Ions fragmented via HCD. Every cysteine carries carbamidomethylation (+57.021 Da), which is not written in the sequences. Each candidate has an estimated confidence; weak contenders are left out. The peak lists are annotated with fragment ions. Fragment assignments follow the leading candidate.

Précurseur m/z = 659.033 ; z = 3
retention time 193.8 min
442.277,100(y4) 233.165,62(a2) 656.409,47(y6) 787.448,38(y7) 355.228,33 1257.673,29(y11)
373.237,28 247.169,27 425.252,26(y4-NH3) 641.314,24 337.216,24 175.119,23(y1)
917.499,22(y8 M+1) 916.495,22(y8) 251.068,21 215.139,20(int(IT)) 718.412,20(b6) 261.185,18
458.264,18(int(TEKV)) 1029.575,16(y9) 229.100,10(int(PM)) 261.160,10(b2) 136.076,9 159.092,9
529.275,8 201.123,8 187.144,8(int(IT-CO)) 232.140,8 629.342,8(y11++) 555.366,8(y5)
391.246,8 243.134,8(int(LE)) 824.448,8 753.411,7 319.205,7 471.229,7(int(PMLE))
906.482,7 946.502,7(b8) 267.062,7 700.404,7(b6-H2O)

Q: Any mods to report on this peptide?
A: No, none to report.

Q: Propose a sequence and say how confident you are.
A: FITEKVPMLEMTLPGLR (near certain, 99%)

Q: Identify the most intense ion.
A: That peak, m/z 442.277, is y4: the last 4 residues (PGLR), charge 1+.